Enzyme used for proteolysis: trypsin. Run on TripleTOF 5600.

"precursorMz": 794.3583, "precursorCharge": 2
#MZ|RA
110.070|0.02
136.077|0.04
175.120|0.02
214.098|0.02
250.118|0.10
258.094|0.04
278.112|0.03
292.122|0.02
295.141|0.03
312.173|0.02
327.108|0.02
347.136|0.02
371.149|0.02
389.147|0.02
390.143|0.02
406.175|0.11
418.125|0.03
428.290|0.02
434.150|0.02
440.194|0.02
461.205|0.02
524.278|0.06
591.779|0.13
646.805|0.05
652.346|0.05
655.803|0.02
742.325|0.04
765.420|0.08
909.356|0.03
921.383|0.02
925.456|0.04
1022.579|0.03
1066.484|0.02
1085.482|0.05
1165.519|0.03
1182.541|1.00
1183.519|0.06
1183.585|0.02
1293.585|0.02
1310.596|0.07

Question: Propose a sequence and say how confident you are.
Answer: NYQPC[+57.0215]C[+57.0215]LQSYVR
Match confidence: very high

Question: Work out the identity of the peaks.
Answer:
175.120 → y1
524.278 → y4
652.346 → y5
765.420 → y6
925.456 → y7
1085.482 → y8
1182.541 → y9
591.779 → y9 2+
1310.596 → y10
655.803 → y10 2+
278.112 → b2
406.175 → b3
1165.519 → y9-NH3
1293.585 → y10-NH3
646.805 → y10-H2O 2+
389.147 → b3-NH3
250.118 → a2
418.125 → internal PC[+57.0215]C[+57.0215]
434.150 → internal C[+57.0215]C[+57.0215]L
136.077 → immonium Y

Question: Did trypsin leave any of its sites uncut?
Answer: Missed cleavages: none.

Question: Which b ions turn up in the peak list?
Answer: b2 and b3.

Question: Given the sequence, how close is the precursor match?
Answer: We calculate m/z 794.3558, so the error is +3.2 ppm.